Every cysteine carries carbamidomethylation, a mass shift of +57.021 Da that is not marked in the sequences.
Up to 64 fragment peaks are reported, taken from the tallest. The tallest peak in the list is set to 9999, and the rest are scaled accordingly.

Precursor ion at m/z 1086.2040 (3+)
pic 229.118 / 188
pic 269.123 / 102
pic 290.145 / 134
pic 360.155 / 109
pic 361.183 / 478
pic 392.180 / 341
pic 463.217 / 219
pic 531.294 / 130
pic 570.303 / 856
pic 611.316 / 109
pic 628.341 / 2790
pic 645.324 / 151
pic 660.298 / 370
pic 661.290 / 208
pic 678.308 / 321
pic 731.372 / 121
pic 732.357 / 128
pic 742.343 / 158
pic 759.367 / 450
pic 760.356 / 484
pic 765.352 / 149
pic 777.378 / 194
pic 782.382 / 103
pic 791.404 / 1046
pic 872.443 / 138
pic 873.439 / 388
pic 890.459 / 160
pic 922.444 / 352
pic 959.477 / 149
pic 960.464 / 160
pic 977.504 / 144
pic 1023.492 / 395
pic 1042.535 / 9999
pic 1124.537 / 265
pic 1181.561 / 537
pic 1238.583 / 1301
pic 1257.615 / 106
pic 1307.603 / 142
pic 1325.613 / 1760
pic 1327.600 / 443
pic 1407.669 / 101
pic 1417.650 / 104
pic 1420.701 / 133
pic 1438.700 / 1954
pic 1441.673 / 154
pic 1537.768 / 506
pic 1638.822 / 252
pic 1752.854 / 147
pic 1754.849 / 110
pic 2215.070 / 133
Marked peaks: 290.145 (y2) | 361.183 (y3) | 628.341 (y6) | 791.404 (y7) | 922.444 (y8) | 1023.492 (y9) | 1124.537 (y10) | 1181.561 (y11) | 1238.583 (y12) | 1325.613 (y13) | 1438.700 (y14) | 1537.768 (y15) | 611.316 (y6-NH3) | 1307.603 (y13-H2O) | 229.118 (int. DI) | 392.180 (int. DLY) | 463.217 (int. DLYA)
Proposed peptides:
1. KCDIDIRKDLYANNVLSGGTTMYPGIADR: very high, 99%
Calculated monoisotopic mass: 3255.6016 Da; Precursor error: -3.5 ppm; Explained intensity: 43%; Bond coverage: 12 of 28; Order not shown by the fragments: K1-N14, P24-I26, D28-R29

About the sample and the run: The sample originates from Homo sapiens. Recorded for this sample: material: peripheral blood mononuclear cell nuclear extract; treatment: none (nuclear proteome); extract: nuclear extract, FASP digest; method: label-free, SAX fractionation; fraction: SAX pH 8. Fragmentation by HCD.